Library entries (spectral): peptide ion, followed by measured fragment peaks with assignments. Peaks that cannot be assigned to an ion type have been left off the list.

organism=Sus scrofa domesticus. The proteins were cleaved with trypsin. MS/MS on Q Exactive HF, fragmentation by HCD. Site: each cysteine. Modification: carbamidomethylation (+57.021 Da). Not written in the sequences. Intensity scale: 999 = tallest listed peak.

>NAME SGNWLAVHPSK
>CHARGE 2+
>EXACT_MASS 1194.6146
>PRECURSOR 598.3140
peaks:
110.071 (int. 740) <H immonium>
129.102 (int. 999) <y1-H2O>
130.087 (int. 278) <y1-NH3>
145.061 (int. 298) <b2>
147.113 (int. 326) <y1>
259.103 (int. 233) <b3>
331.197 (int. 626) <y3>
638.365 (int. 379) <y6>
751.443 (int. 493) <y7>
Posterior probability: 99%

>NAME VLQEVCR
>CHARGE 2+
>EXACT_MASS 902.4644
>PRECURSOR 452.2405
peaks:
101.071 (int. 457) <Q immonium>
102.055 (int. 456) <E immonium>
175.119 (int. 783) <y1>
185.165 (int. 699) <a2>
335.149 (int. 193) <y2>
337.159 (int. 450) <y5-H2O^2>
434.218 (int. 304) <y3>
563.258 (int. 570) <y4>
674.290 (int. 320) <y5-NH3>
691.319 (int. 999) <y5>
804.406 (int. 226) <y6>
Posterior probability: 99%

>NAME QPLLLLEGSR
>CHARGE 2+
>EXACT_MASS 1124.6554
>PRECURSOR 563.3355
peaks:
101.071 (int. 213) <a1>
102.055 (int. 161) <E immonium>
175.119 (int. 850) <y1>
208.108 (int. 596) <b2-H2O>
319.173 (int. 272) <y3>
448.217 (int. 241) <y4>
554.328 (int. 999) <precursor-H2O^2>
561.298 (int. 763) <y5>
674.384 (int. 808) <y6>
787.467 (int. 354) <y7>
900.547 (int. 509) <y8>
Posterior probability: 99%